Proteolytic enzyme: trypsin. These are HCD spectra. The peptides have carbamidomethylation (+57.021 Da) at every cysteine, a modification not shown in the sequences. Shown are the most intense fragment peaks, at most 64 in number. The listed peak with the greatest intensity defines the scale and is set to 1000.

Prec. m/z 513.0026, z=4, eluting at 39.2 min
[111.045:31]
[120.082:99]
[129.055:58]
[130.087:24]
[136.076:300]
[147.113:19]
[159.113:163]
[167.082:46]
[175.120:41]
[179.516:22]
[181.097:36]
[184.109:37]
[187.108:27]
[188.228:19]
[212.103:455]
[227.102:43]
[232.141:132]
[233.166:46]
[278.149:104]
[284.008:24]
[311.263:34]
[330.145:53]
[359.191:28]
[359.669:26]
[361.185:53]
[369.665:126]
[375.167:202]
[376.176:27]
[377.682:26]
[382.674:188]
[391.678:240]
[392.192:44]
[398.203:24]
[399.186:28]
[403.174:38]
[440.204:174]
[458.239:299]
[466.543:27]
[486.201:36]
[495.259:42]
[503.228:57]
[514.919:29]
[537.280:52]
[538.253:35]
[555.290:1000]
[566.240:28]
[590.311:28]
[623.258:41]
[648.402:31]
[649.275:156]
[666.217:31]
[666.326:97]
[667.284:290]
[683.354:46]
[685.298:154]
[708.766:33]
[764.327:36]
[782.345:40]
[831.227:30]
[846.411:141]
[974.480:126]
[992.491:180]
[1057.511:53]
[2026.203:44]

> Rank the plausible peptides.
EGPHYTPPIPNYQPPEGR
Conf.: near certain

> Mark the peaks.
m/z 136.076: immonium Y
m/z 175.120: y1
m/z 181.097: y3^2
m/z 184.109: int PN-CO
m/z 212.103: int PN
m/z 227.102: int PE
m/z 232.141: y2
m/z 278.149: y5^2
m/z 361.185: y3
m/z 375.167: int PNY
m/z 382.674: b7-H2O^2
m/z 391.678: b7^2
m/z 403.174: b4-H2O
m/z 440.204: b8^2
m/z 458.239: y4
m/z 503.228: int PNYQ
m/z 537.280: y5-H2O
m/z 555.290: y5
m/z 566.240: b5-H2O
m/z 666.326: y6-NH3
m/z 667.284: b6-H2O
m/z 683.354: y6
m/z 685.298: b6
m/z 782.345: b7
m/z 846.411: y7
m/z 974.480: b9-H2O
m/z 992.491: b9
m/z 1057.511: y9